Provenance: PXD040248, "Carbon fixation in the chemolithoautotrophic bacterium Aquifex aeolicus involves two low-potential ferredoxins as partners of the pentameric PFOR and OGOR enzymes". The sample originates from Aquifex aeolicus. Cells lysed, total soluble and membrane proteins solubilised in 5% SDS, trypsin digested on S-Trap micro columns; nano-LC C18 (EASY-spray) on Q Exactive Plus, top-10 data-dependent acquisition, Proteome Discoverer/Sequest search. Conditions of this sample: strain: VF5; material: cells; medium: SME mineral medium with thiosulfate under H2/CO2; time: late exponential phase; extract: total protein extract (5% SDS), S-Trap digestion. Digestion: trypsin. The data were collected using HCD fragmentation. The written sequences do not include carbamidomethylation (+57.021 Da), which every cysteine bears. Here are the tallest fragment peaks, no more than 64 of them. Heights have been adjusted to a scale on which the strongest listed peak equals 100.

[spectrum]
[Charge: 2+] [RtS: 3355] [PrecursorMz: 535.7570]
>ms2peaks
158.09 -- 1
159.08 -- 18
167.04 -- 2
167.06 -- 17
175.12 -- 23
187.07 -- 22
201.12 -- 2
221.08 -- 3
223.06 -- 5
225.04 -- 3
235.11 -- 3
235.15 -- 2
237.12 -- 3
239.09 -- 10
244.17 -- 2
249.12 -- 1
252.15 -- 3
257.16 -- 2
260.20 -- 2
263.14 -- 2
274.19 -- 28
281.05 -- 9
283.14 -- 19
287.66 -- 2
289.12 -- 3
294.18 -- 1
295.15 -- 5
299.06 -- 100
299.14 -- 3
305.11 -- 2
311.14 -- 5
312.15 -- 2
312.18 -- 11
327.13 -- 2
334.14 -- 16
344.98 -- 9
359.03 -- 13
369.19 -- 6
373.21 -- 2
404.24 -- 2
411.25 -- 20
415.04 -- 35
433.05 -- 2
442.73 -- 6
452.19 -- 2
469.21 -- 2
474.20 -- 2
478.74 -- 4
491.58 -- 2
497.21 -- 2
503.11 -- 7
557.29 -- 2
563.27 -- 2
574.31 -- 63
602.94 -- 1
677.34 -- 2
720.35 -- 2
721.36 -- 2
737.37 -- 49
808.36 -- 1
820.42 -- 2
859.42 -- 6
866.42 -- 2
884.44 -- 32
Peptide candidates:
#1 GEFYYVHR (prob. 0.99)
Modified residues: none
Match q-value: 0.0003
Protein match: Nucleoside diphosphate kinase (ndk, O67528)
Peak labels: 574.31 (y4) | 737.37 (y5) | 884.44 (y6) | 175.12 (y1) | 187.07 (b2) | 411.25 (y3) | 283.14 (int. FY-28) | 159.08 (a2) | 334.14 (b3) | 312.18 (y2) | 442.73 (y6(2+)) | 369.19 (y5(2+)) | 311.14 (int. FY) | 295.15 (y2-17) | 299.14 (int. YY-28) | 557.29 (y4-17) | 474.20 (int. FYY) | 497.21 (b4) | 327.13 (int. YY) | 720.35 (y5-17) | 235.15 (int. YV-28) | 263.14 (int. YV) | 469.21 (a4) | 287.66 (y4(2+)) | 158.09 (y1-17)